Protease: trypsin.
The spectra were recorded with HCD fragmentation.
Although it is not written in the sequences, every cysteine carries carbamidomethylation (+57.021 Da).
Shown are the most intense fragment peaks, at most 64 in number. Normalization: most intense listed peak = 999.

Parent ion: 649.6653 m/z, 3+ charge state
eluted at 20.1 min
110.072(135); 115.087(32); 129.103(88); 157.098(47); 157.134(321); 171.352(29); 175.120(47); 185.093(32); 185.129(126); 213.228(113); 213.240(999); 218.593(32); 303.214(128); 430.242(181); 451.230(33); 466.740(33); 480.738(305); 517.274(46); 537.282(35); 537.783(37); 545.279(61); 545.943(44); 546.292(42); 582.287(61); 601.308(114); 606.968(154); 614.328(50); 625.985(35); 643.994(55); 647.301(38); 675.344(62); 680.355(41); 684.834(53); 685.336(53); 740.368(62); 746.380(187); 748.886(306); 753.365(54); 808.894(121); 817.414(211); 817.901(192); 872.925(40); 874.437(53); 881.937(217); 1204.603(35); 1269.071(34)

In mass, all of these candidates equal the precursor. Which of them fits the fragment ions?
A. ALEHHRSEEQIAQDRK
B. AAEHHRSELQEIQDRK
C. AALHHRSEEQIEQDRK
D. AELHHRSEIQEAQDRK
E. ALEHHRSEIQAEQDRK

E, i.e. ALEHHRSEIQAEQDRK. Count the b and y ions that match: 9 for A, 2 for B, 3 for C, 11 for D and 13 for E.

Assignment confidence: 0.99
Peak identities:
* 110.07 = Imm-H
* 129.10 = y1-H2O
* 157.13 = a2
* 185.13 = b2
* 303.21 = y2
* 451.23 = b4
* 480.74 = b8^2+
* 537.28 = b9^2+
* 537.78 = b9^2+ isotope
* 545.28 = y13^3+
* 601.31 = b10^2+
* 625.99 = y15^3+
* 643.99 = parent-NH3^3+
* 675.34 = y5
* 680.36 = y11^2+
* 740.37 = y12-NH3^2+
* 746.38 = y6
* 748.89 = y12^2+
* 808.89 = y13-NH3^2+
* 817.41 = y13^2+
* 872.93 = y14-H2O^2+
* 874.44 = y7
* 881.94 = y14^2+